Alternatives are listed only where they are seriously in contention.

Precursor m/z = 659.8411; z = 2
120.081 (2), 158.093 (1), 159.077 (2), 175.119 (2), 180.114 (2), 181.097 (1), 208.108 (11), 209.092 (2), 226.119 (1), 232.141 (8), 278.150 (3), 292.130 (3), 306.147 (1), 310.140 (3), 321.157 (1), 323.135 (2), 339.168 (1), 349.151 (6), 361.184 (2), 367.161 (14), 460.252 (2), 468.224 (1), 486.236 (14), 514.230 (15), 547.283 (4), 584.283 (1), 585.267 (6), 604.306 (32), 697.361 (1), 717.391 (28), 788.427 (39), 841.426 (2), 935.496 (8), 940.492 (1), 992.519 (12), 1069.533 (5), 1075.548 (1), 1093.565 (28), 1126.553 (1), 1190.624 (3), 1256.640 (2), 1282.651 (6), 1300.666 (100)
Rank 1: QPTGFALGSVEGR [confident]
Modifications: none
Intensity explained: 62%
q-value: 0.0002
Observed mass: 1317.668 Da
Marked peaks: imm F 120.08; y1-17 158.09; internal TG 159.08; y1 175.12; b2-18 208.11; b2-17 209.09; b2 226.12; y2 232.14; internal TGF 306.15; b3-17 310.14; y3 361.18; b4-17 367.16; y4 460.25; b5-17 514.23; y5 547.28; b6-18 584.28; b6-17 585.27; y6 604.31; y7 717.39; y8 788.43; b9-18 841.43; y9 935.50; b10-18 940.49; y10 992.52; b11-18 1069.53; y11-18 1075.55; y11 1093.57; b12-18 1126.55; y12 1190.62

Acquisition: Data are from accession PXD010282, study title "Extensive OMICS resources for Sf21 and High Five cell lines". Species in the dataset: Spodoptera frugiperda and Trichoplusia ni. Conditions of this sample: strain: High Five; material: cells; extract: tryptic peptides, high pH reversed-phase prefractionated; method: MaxQuant Andromeda peak list, HCD FTMS. The peptides come from proteins digested with trypsin. The software merged each recognised isotope cluster into one peak at charge 1.